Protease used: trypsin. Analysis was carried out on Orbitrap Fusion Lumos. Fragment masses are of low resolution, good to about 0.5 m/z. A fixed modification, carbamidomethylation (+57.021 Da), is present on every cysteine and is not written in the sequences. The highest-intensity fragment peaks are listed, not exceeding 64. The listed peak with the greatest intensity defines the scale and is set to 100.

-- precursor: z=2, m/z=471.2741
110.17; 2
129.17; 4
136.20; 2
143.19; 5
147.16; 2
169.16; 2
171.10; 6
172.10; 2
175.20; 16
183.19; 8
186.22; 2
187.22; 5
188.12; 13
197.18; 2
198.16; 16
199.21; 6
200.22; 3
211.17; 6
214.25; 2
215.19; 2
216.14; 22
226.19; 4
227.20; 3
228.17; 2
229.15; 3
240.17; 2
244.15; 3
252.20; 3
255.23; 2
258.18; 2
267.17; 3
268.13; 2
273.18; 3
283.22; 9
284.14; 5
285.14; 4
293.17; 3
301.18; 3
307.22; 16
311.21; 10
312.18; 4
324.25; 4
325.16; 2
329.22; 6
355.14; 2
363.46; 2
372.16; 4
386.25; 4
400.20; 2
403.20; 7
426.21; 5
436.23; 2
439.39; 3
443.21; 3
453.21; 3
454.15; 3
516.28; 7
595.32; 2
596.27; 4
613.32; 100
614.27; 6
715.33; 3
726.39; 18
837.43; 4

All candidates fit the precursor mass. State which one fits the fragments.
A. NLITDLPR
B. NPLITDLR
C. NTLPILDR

Candidate C.

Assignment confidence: 0.99
Ion assignments: {"y5+": 613.32, "b2+": 216.14, "y6+": 726.39, "y5++": 307.22, "y1+": 175.20, "b2-H2O+": 198.16, "a2+": 188.12, "b3-H2O+": 311.21, "y4+": 516.28, "y3+": 403.20, "y5+ 13C": 614.27, "b3+": 329.22, "b4+": 426.21, "y5-NH3+": 596.27, "y3-NH3+": 386.25, "a3+": 301.18, "y2-NH3+": 273.18, "y5-H2O+": 595.32}